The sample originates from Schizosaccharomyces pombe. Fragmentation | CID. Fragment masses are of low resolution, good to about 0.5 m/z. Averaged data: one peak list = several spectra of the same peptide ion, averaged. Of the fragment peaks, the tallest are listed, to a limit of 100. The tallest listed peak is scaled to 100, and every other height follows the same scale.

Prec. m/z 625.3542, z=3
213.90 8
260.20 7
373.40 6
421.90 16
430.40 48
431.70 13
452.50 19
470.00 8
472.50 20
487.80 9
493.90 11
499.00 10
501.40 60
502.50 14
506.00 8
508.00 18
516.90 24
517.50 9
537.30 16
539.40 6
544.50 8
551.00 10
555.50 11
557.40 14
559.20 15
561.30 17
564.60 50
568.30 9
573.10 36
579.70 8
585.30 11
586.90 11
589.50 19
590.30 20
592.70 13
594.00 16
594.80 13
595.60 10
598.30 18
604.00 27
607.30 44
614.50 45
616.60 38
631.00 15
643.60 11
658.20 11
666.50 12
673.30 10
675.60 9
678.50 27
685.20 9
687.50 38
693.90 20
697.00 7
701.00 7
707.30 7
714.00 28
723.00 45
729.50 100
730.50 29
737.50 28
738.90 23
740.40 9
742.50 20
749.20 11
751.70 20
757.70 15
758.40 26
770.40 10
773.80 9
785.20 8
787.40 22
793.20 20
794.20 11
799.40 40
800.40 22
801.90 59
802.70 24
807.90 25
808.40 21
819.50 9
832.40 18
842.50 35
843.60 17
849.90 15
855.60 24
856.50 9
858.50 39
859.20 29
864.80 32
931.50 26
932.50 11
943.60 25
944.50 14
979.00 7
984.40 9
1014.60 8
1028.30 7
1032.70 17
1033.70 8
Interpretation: SALSETDKVTLDIAGIIK
Match confidence: almost certain, 99%
Chemical formula: C82H144N20O29
Calculated monoisotopic mass: 1873.0408 Da
From protein: V-type proton ATPase catalytic subunit A (vma1, P31406)
Protein positions: 507-524
Organism: Schizosaccharomyces pombe
Residues the ladder does not order: S1-A2, D7-K8
Peak annotations: 260.20 y2 | 373.40 y3 | 430.40 y4 | 472.50 y9++ | 501.40 y5 | 502.50 y5 13C | 516.90 b10++ | 573.10 y16+++ or b11++ | 614.50 y6 | 631.00 b12++ | 643.60 y12++ | 687.50 b13++ | 693.90 y13++ | 723.00 b14++ | 729.50 y7 | 730.50 y7 13C | 751.70 b15++ | 758.40 y14++ | 801.90 y15++ | 807.90 b16++ | 832.40 b8 | 842.50 y8 | 843.60 y8 13C | 858.50 y16++ | 864.80 b17++ | 931.50 b9 | 932.50 b9 13C | 943.60 y9 | 944.50 y9 13C | 1014.60 b10-H2O